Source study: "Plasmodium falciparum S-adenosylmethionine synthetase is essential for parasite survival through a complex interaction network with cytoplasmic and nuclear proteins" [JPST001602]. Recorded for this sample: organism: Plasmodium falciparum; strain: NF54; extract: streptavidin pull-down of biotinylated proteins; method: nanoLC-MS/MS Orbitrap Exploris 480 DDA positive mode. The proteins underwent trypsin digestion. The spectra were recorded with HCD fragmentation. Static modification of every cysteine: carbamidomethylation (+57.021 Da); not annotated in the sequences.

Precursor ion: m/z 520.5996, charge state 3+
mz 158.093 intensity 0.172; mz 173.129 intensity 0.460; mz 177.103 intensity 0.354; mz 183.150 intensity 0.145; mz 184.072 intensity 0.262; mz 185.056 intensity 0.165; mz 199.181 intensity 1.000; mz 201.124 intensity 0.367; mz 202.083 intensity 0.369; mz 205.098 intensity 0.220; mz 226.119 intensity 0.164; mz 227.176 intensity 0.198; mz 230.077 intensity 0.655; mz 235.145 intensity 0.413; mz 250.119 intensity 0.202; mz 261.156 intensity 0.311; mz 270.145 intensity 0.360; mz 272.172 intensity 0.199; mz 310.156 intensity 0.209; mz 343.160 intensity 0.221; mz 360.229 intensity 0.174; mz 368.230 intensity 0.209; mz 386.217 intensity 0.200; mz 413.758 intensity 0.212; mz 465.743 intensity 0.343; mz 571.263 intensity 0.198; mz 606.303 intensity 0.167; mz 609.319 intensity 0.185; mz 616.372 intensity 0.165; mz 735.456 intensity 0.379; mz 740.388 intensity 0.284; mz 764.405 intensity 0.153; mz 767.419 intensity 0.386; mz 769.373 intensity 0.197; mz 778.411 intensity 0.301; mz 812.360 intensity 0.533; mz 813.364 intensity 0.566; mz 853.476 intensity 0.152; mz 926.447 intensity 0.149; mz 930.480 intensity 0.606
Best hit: NDLSSIYGNHVVNK (very likely)
PTMs: none
Chemical formula: C67H106N20O23
Error: +1.9 ppm
Backbone bonds with an ion: 6 of 13
Observed mass: 1558.777 Da
Annotated peaks: 230.077 = b2, 930.480 = y8, 767.419 = y7, 202.083 = a2, 465.743 = y8(2+), 261.156 = y2, 343.160 = b3, 609.319 = y11(2+), 360.229 = y3